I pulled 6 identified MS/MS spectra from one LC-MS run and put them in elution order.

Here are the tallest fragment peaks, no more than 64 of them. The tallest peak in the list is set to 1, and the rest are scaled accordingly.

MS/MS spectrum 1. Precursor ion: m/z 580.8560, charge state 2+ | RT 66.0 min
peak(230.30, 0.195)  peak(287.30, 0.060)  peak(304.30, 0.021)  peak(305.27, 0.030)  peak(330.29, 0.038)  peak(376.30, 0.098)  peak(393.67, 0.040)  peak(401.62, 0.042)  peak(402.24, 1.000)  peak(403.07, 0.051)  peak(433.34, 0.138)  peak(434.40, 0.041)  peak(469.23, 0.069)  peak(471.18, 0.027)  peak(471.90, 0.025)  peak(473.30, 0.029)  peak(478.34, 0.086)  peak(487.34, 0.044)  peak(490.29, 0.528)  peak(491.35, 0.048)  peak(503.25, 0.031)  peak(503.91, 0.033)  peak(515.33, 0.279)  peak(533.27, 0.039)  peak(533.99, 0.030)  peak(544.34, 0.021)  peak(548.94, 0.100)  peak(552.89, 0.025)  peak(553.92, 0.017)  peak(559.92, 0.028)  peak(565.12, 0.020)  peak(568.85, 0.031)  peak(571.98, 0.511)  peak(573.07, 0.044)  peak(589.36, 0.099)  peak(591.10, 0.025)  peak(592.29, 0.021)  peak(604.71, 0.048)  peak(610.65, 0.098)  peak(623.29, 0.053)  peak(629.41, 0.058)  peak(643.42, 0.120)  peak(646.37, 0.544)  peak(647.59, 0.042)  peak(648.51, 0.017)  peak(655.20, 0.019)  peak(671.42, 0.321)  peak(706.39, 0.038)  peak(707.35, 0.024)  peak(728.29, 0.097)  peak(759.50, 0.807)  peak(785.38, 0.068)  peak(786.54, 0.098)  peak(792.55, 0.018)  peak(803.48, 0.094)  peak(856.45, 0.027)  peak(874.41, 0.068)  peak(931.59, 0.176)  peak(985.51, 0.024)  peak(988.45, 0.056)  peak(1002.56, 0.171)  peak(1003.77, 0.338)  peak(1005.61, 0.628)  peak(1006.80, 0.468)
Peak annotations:
* 376.30 = y1 +K[TMT6plex]
* 433.34 = y2 +G
* 490.29 = y3 +G
* 589.36 = y4 +V
* 646.37 = y5 +G
* 759.50 = y6 +I
* 874.41 = y7 +D
* 287.30 = b1 +[TMT6plex]-G
* 402.24 = b2 +D
* 515.33 = b3 +I
* 671.42 = b5 +GV
* 728.29 = b6 +G
* 785.38 = b7 +G
* 473.30 = y3-NH3
* 629.41 = y5-NH3
* 856.45 = y7-H2O
* 487.34 = a3
* 544.34 = a4
* 643.42 = a5
* 571.98 = precursor-H2O 2+
* 403.07 = b2 13C
* 434.40 = y2 13C
* 491.35 = y3 13C
Proposed sequence: [TMT6plex]-GDIGVGGK[TMT6plex] [0.99]
Modifications: a TMT 6/10/11-plex tag on the N-terminus and a TMT 6/10/11-plex tag on K8; Neutral mass: 1159.697 Da

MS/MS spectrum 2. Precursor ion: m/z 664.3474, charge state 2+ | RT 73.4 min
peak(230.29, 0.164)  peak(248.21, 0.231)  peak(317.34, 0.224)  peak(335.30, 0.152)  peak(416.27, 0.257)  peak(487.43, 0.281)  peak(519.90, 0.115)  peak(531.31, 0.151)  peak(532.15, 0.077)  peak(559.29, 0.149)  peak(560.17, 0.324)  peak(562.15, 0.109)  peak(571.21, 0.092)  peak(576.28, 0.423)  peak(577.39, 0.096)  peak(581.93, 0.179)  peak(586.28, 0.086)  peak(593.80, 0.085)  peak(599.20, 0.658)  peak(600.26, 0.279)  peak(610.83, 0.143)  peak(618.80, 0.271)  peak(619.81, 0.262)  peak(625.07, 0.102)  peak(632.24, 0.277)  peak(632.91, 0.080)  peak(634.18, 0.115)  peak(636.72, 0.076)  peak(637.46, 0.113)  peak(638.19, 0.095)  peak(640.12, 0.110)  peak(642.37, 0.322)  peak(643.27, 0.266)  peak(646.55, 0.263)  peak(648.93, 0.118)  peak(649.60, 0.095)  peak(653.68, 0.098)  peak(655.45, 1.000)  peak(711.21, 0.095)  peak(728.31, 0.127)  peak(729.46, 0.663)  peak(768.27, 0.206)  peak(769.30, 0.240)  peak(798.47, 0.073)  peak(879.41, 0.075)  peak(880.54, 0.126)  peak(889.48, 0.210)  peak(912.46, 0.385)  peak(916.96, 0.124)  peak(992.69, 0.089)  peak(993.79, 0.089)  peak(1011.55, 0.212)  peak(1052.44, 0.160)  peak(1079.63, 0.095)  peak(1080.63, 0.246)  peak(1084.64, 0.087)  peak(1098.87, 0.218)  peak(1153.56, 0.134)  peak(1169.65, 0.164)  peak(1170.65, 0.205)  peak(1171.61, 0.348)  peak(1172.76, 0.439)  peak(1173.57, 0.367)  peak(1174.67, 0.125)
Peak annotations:
* 599.20 = y4
* 728.31 = y5 +E
* 912.46 = y7 +AL
* 1011.55 = y8 +V
* 317.34 = b1 +[TMT6plex]-S
* 416.27 = b2 +V
* 487.43 = b3 +A
* 729.46 = b5 +LE
* 889.48 = b6 +C[Carbamidomethyl]
* 1052.44 = b7 +Y
* 1153.56 = b8 +T
* 655.45 = precursor-H2O 2+
* 600.26 = y4 13C
Proposed sequence: [TMT6plex]-SVALEC[Carbamidomethyl]YTR [0.99]
Modifications: a TMT 6/10/11-plex tag on the N-terminus and carbamidomethylation on C6; Organism: Paratrimastix pyriformis; Neutral mass: 1326.680 Da

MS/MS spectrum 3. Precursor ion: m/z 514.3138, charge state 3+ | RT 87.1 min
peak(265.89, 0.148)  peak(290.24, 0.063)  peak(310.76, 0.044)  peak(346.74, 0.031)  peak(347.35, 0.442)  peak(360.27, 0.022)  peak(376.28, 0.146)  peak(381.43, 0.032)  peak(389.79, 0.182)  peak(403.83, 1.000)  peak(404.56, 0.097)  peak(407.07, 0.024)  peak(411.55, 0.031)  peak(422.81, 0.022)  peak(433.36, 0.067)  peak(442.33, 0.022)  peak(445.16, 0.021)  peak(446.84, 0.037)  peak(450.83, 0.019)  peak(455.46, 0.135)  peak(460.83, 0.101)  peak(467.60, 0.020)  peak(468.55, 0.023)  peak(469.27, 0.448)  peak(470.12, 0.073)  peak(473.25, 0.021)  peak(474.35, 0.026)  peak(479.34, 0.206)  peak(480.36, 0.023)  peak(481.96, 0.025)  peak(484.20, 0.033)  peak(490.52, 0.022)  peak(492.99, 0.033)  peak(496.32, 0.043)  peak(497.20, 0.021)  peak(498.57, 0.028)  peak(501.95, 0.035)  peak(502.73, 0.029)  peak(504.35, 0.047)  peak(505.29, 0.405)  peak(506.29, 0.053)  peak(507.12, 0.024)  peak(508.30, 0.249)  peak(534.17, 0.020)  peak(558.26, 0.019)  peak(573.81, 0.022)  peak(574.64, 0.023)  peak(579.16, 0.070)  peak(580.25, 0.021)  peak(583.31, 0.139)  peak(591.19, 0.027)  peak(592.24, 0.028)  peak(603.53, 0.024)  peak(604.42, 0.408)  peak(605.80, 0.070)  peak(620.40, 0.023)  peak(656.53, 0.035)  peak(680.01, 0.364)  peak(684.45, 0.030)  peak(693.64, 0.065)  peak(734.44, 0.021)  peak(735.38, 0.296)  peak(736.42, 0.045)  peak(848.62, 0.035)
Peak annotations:
* 376.28 = y1 +K[TMT6plex]
* 505.29 = y2 +Q[Deamidated]
* 604.42 = y3 +V
* 735.38 = y4 +M
* 442.33 = b2 +[TMT6plex]-VL
* 347.35 = b4 2+ +HN
* 403.83 = b5 2+ +L
* 469.27 = b6 2+ +M
* 583.31 = b8 2+ +VQ[Deamidated]
* 508.30 = precursor-H2O 3+
* 506.29 = y2 13C
* 736.42 = y4 13C
Proposed sequence: [TMT6plex]-VLHNLMVQ[Deamidated]K[TMT6plex] [0.99]
Modifications: a TMT 6/10/11-plex tag on the N-terminus, deamidation on Q8 and a TMT 6/10/11-plex tag on K9; Organism: Paratrimastix pyriformis; Neutral mass: 1539.920 Da

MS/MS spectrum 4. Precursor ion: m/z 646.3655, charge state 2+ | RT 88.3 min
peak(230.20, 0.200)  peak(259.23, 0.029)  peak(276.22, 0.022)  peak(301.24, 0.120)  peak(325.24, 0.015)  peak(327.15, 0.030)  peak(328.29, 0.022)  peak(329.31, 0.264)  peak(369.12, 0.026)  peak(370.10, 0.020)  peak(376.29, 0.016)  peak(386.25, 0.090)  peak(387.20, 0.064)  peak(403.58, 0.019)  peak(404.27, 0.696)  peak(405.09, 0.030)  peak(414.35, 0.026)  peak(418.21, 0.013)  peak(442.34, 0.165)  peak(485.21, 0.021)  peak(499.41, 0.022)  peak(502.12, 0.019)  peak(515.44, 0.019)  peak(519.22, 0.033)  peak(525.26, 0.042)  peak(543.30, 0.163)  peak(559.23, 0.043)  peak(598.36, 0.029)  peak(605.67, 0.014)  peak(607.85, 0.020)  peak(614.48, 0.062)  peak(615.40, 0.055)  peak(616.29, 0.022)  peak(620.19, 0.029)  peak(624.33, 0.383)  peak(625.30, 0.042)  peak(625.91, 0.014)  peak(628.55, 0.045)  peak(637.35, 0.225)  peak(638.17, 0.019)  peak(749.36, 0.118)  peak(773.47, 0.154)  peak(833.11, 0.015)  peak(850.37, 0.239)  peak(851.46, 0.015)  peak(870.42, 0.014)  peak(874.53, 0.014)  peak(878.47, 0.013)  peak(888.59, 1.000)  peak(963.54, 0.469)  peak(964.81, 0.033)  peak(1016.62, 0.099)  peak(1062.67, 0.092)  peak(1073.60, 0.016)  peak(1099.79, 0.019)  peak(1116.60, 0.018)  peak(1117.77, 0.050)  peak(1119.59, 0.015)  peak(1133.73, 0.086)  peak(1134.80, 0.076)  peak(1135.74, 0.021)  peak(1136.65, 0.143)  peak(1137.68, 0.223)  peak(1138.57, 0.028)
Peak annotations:
* 276.22 = y2 +TR
* 404.27 = y3 +Q
* 519.22 = y4 +N[Deamidated]
* 749.36 = y6 +VM
* 850.37 = y7 +T
* 963.54 = y8 +L
* 329.31 = b1 +[TMT6plex]-V
* 442.34 = b2 +L
* 543.30 = b3 +T
* 773.47 = b5 +VM
* 888.59 = b6 +N[Deamidated]
* 1016.62 = b7 +Q
* 1117.77 = b8 +T
* 259.23 = y2-NH3
* 386.25 = y3-H2O
* 525.26 = b3-H2O
* 301.24 = a1
* 414.35 = a2
* 515.44 = a3
* 614.48 = a4
* 637.35 = precursor-H2O 2+
* 405.09 = y3 13C
* 851.46 = y7 13C
Proposed sequence: [TMT6plex]-VLTVMN[Deamidated]QTR [0.99]
Modifications: a TMT 6/10/11-plex tag on the N-terminus and deamidation on N6; Organism: Paratrimastix pyriformis; Neutral mass: 1290.716 Da

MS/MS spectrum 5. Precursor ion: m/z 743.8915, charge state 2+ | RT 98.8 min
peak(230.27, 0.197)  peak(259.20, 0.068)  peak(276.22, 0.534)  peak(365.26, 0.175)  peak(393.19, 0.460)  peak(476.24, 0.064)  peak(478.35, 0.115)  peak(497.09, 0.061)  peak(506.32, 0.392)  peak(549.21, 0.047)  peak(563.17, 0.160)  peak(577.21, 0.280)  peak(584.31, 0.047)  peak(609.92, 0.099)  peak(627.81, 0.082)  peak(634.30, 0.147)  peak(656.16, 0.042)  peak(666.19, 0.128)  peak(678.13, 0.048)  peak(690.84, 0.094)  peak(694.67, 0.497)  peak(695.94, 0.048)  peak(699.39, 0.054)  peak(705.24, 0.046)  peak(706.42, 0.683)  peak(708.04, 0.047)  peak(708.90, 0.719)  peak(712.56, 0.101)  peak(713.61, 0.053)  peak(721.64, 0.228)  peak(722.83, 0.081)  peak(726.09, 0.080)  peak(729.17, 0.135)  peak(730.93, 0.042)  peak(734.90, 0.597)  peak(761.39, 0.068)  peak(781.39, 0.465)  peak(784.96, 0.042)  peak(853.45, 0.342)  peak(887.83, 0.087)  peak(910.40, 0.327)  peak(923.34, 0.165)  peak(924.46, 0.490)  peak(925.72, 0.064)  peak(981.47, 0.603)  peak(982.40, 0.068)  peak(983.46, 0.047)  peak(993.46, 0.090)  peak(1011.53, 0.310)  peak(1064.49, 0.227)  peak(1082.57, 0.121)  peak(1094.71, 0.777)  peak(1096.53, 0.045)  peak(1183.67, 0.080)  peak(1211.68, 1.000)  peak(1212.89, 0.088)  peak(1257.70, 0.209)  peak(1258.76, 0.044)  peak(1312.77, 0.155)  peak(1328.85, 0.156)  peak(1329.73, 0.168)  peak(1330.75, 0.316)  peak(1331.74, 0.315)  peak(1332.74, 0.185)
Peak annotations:
* 276.22 = y2 +TR
* 476.24 = y4 +AQ[Deamidated]
* 563.17 = y5 +S
* 634.30 = y6 +A
* 781.39 = y7 +F
* 910.40 = y8 +E
* 981.47 = y9 +A
* 1094.71 = y10 +L
* 393.19 = b1 +[TMT6plex]-Y
* 506.32 = b2 +L
* 706.42 = b4 +AE
* 853.45 = b5 +F
* 924.46 = b6 +A
* 1011.53 = b7 +S
* 1082.57 = b8 +A
* 1211.68 = b9 +Q[Deamidated]
* 1312.77 = b10 +T
* 259.20 = y2-NH3
* 993.46 = b7-H2O
* 1064.49 = b8-H2O
* 365.26 = a1
* 478.35 = a2
* 1183.67 = a9
* 734.90 = precursor-H2O 2+
* 982.40 = y9 13C
Proposed sequence: [TMT6plex]-YLAEFASAQ[Deamidated]TR [0.99]
Modifications: a TMT 6/10/11-plex tag on the N-terminus and deamidation on Q9; Organism: Paratrimastix pyriformis; Neutral mass: 1485.768 Da

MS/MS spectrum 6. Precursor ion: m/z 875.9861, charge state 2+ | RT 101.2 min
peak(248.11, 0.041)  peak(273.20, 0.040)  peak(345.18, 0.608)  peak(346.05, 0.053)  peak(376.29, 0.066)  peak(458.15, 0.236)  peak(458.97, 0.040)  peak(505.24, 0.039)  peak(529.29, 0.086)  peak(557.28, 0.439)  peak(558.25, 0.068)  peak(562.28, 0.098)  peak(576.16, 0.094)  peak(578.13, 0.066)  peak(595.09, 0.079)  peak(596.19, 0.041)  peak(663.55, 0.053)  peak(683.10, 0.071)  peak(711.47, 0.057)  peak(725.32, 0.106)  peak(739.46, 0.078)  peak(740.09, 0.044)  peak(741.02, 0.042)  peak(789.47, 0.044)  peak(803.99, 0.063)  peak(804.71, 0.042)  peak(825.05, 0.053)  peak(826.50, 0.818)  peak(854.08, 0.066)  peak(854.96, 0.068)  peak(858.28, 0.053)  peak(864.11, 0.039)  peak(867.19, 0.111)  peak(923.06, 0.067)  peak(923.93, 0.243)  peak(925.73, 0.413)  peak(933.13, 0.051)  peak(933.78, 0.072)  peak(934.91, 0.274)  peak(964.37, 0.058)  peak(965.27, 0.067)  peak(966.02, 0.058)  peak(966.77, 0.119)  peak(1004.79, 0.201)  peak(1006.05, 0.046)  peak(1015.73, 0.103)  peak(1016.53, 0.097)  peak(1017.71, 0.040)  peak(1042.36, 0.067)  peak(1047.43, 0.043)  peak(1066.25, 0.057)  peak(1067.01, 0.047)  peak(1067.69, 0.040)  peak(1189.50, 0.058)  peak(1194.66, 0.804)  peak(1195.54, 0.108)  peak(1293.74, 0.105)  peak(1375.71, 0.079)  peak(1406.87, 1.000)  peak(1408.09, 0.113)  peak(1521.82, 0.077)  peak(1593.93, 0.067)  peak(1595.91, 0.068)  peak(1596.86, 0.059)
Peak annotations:
* 376.29 = y1 +K[TMT6plex]
* 505.24 = y2 +E
* 562.28 = y3 +G
* 725.32 = y4 +Y
* 925.73 = y6 +TV
* 1194.66 = y9 +PGD
* 1293.74 = y10 +V
* 1406.87 = y11 +L
* 345.18 = b1 +[TMT6plex]-N[Deamidated]
* 458.15 = b2 +L
* 557.28 = b3 +V
* 711.47 = b5 +PG
* 826.50 = b6 +D
* 1189.50 = b9 +TVY
* 1375.71 = b11 +GE
* 529.29 = a3
* 867.19 = precursor-H2O 2+
* 458.97 = b2 13C
* 558.25 = b3 13C
* 1195.54 = y9 13C
Proposed sequence: [TMT6plex]-N[Deamidated]LVPGDTVYGEK[TMT6plex] [0.99]
Modifications: a TMT 6/10/11-plex tag on the N-terminus, deamidation on N1 and a TMT 6/10/11-plex tag on K12; Organism: Paratrimastix pyriformis; Neutral mass: 1749.958 Da

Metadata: Derived from Paratrimastix pyriformis. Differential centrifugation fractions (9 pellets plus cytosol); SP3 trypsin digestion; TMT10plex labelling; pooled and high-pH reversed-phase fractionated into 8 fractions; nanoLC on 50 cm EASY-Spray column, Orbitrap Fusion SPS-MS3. Sample conditions: material: cells; tmt channels: differential centrifugation subcellular fractions (LOPIT). Enzyme used for proteolysis: trypsin. Mass spectrometer Orbitrap Fusion, fragmentation CID. Low-resolution MS/MS; allow 0.5 m/z on fragment masses.